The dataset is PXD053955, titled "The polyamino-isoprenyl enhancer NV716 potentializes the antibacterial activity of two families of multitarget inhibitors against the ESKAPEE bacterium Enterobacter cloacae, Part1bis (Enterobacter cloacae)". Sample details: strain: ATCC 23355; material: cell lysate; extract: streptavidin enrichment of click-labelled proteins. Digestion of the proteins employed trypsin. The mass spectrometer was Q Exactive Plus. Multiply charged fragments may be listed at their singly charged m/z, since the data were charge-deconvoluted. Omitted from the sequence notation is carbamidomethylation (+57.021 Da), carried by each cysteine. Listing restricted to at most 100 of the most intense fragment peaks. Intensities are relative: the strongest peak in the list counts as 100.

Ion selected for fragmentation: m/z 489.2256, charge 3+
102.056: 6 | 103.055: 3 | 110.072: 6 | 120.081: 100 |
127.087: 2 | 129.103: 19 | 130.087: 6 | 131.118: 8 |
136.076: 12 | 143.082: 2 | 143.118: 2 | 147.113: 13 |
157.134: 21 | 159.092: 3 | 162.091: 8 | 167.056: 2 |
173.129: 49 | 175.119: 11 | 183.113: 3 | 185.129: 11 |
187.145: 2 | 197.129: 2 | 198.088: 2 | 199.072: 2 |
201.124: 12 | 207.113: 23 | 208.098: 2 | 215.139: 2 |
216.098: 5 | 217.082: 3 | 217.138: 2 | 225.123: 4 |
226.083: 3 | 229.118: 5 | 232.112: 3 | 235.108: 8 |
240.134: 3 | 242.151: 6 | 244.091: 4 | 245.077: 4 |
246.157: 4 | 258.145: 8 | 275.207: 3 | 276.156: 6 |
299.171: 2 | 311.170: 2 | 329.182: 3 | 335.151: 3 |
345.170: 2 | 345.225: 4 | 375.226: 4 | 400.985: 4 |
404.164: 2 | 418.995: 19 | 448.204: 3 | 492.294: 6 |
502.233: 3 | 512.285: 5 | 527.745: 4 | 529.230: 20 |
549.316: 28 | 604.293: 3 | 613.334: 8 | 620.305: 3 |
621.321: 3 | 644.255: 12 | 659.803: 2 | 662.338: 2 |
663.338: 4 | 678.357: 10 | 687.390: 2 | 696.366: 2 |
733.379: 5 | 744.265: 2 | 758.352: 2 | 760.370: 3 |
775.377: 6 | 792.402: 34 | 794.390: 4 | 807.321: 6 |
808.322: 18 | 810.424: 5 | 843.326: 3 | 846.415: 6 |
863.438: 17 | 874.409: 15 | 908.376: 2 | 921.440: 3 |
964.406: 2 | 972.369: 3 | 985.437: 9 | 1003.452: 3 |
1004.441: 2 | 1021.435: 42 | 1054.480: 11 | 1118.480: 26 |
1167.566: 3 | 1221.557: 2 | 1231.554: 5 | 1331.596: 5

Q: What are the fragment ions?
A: y1 at 147.113 | y2 at 276.156 | y3 at 375.226 | y4 at 512.285 | y5 at 613.334 | y6 at 760.370 | y7 at 874.409 | y8 at 1003.452 | y8^2 at 502.233 | y9 at 1118.480 | y10 at 1231.554 | y11^2 at 659.803 | b2 at 235.108 | y1-18 at 129.103 | y1-17 at 130.087 | y2-18 at 258.145 | y6-64 at 696.366 | y8-18 at 985.437 | y9-64 at 1054.480 | y10-64 at 1167.566 | a2 at 207.113 | immonium E at 102.056 | immonium H at 110.072 | immonium F at 120.081

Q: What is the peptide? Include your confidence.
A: FSIDENM[Oxidation]THVEK - 99%

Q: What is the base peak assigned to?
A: Peak at m/z 120.081, assigned immonium F: the immonium ion of phenylalanine.

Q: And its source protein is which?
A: Universal stress protein E (WP5S18C02_21170, A0A6S5JK84), residues 236 to 247 (shared; other genes: 2).

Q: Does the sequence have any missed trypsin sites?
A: No.

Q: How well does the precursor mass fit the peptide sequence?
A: The calculated value is m/z 489.2258, and the resulting error is -0.4 ppm.